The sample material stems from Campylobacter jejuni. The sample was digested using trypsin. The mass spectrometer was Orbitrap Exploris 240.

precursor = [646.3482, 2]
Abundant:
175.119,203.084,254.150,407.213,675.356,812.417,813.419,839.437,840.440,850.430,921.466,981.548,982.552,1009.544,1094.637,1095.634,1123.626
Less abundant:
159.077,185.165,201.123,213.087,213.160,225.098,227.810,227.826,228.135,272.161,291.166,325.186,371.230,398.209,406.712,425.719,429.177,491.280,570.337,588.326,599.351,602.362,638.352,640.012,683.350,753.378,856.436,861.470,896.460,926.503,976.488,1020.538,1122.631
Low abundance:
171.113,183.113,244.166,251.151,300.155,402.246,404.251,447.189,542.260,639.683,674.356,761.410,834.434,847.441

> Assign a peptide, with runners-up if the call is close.
1) GTLVAPDFSISGK | 0.99

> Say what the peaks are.
b2 159.077
a3 244.166
b3-H2O 254.150
b3 272.161
y3 291.166
b4 371.230
y4 404.251
y8++ 425.719
PDFS internal 447.189
y5 491.280
y6 638.352
y7 753.378
y8 850.430
y9 921.466
y10 1020.538

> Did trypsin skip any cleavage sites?
None were missed.

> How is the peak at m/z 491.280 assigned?
Ion: y5. m/z: 491.280. Corresponds to the last 5 residues (SISGK), charge 1+.

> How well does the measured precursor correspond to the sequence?
The m/z should be 646.3483 in theory, so the error is -0.1 ppm.

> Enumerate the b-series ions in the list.
b2, b3 and b4.